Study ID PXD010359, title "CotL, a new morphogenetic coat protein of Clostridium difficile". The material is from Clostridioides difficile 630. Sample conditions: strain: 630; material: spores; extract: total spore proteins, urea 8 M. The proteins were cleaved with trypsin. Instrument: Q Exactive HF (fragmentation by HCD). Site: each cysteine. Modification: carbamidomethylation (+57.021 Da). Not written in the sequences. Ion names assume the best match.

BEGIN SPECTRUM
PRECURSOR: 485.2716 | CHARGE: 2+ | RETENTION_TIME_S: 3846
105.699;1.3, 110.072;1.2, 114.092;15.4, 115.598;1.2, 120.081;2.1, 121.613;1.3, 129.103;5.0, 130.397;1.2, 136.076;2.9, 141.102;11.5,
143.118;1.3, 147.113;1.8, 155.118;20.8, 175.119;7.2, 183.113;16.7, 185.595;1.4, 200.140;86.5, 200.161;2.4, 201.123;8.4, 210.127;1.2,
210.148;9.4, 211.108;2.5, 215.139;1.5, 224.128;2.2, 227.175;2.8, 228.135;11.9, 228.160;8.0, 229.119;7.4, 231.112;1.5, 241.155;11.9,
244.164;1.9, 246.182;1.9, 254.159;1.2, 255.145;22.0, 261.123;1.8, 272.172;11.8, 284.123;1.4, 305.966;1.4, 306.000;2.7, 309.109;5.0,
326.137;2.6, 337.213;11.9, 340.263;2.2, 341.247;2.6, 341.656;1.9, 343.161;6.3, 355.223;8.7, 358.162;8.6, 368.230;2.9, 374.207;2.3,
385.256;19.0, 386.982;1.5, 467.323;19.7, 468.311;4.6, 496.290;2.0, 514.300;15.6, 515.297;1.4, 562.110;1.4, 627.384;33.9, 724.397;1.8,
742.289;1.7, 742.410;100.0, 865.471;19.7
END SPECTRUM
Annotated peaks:
- y1, 175.119
- y2, 272.172
- y3, 385.256
- y4, 514.300
- y5, 627.384
- y6, 742.410
- b2, 228.135
- b3, 343.161
- y2-NH3, 255.145
- y3-NH3, 368.230
- y4-H2O, 496.290
- y6-H2O, 724.397
- b2-H2O, 210.127
- b2-NH3, 211.108
- b3-NH3, 326.137
- a2, 200.140
- int(ID-CO), 201.123
- int(ID), 229.119
- int(DLE), 358.162
Candidates:
1) NIDLELPR - 99%
Elemental formula: C42H72N12O14
Precursor error: -0.5 ppm
Matched intensity: 61%
Backbone bonds with an ion: 6 of 7
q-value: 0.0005
Species: Clostridioides difficile
Neutral mass: 968.529 Da
Order not fixed by the main ion series: N1-I2